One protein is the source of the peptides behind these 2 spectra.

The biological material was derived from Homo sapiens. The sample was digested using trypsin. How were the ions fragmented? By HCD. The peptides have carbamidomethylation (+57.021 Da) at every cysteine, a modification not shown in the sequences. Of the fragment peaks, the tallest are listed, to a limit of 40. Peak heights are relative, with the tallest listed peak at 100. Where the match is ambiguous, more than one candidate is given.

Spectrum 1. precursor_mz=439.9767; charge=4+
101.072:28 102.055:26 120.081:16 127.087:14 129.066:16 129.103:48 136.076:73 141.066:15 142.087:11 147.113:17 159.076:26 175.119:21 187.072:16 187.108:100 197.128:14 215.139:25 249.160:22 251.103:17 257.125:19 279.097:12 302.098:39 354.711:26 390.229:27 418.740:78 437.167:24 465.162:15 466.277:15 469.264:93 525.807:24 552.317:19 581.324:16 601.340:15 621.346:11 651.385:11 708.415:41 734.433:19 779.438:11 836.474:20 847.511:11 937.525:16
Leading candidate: ADDYIEITGAGGKKYR (almost certain, 99%)
Fragment annotation: y9^2+ 469.264; y8^2+ 418.740; imm Y 136.076; y6 708.415; b3 302.098; internal-GA-CO 101.072; y7^2+ 390.229; a2 159.076; imm E 102.055; y6^2+ 354.711; internal-IT 215.139; a4 437.167; y10^2+ 525.807; y1 175.119; y8 836.474; internal-DY-CO 251.103; internal-GA 129.066; b2 187.072; y11-H2O^2+ 581.324; y9 937.525; b4 465.162; y3 466.277; internal-IT-H2O 197.128; internal-DY 279.097

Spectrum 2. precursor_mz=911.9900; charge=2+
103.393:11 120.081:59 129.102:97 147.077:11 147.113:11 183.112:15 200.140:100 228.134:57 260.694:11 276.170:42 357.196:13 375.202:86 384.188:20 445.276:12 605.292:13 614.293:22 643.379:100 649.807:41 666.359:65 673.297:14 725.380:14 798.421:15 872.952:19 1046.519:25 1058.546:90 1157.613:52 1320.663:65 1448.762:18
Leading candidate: NLFKYVGETQPTGQIK (almost certain, 99%)
Fragment annotation: y6 643.379; a2 200.140; y1-H2O 129.102; y10 1058.546; b3 375.202; b5 666.359; imm F 120.081; b2 228.134; y11 1157.613; internal-FK 276.170; internal-QPTG 384.188; y13 1448.762; y14^2+ 798.421; y4 445.276; y1 147.113

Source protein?
Deoxynucleoside triphosphate triphosphohydrolase SAMHD1 (SAMHD1, Q9Y3Z3).

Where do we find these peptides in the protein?
ADDYIEITGAGGKKYR (393-408), NLFKYVGETQPTGQIK (452-467).

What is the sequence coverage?
Together they cover 32 out of 626 residues (5%).